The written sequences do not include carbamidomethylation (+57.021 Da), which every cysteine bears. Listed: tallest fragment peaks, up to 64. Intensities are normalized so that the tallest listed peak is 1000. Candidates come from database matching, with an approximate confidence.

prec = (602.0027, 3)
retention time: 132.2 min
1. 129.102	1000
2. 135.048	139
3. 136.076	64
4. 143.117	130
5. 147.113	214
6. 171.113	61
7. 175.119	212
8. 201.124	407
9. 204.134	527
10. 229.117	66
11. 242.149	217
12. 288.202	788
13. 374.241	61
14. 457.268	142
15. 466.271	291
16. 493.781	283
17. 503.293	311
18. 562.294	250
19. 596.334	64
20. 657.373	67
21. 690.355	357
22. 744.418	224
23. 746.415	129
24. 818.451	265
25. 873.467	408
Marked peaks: 129.102 y1-H2O+ | 136.076 imm Y | 143.117 internal AV-CO | 147.113 y1+ | 171.113 internal AV | 204.134 y2+ | 242.149 internal QL | 374.241 y4+ | 457.268 b7-H2O++ | 466.271 b7++ | 493.781 y9++ | 562.294 b4+ | 690.355 b5+ | 744.418 y7+ | 818.451 b6+ | 873.467 y8+
Match: YRIEQKIEQLEAVGK (confidence 99%)
Modifications: none; Calculated monoisotopic mass: 1802.9890 Da; Share of listed intensity explained: 67%; Protein: Glycosyl transferase (PP_1786, Q88LZ0); Order not fixed by the main ion series: Y1-E4, Q9-E11, A12-V13

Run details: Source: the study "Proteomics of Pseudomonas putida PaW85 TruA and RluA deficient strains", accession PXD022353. The sample comes from Pseudomonas putida KT2440. Recorded for this sample: strain: PaW85 (KT2440 isogenic); material: whole cells; genotype: wild type; medium: M9 glucose + casamino acids; time: mid-log phase. Digest: trypsin. Data were collected on LTQ Orbitrap XL.